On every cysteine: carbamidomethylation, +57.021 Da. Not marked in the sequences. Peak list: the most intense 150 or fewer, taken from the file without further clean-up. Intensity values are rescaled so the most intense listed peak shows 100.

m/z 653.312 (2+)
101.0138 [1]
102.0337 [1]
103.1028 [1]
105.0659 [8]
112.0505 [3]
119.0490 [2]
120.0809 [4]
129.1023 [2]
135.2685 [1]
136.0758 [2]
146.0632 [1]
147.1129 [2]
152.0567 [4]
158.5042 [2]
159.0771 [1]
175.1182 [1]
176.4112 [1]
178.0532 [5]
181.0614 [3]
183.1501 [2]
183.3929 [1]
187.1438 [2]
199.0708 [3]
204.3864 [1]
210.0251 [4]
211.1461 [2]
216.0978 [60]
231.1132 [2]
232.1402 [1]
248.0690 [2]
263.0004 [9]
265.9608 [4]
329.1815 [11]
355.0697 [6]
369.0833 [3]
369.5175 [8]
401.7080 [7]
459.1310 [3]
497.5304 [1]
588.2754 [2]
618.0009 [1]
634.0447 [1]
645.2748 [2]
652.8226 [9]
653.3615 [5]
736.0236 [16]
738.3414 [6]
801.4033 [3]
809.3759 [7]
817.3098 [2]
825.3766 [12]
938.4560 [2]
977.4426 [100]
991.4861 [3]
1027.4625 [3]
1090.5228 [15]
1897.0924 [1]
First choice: SQLPGMVEDAMK
Probability: 90%
Next best: none in contention
Modified residues: none
Chemical formula: C54H92N14O19S2
Calculated monoisotopic mass: 1304.6105 Da
Explained intensity: 57%
Backbone bonds with an ion: 3 of 11
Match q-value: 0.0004
Protein: S-(hydroxymethyl)glutathione dehydrogenase (frmA, Q8X5J4)
Species: Escherichia coli
Peak identities:
129.1023  y1-H2O
147.1129  y1
183.1501  internal-LP-CO
199.0708  b2-NH3
211.1461  internal-LP
216.0978  b2
329.1815  b3
825.3766  b8-NH3
977.4426  y9
1090.5228  y10

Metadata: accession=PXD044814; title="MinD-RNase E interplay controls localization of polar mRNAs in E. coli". The analysed material came from Escherichia coli. Sample conditions: strain: chi1488 (minicell-producing); material: minicells (cell poles); extract: anti-GFP pull-down of MS2-GFP-bound RNA, on-bead tryptic digest. Digestion enzyme: trypsin. Spectrometer: Q Exactive Plus. Fragments with a clear isotope pattern were recalculated as singly charged ions.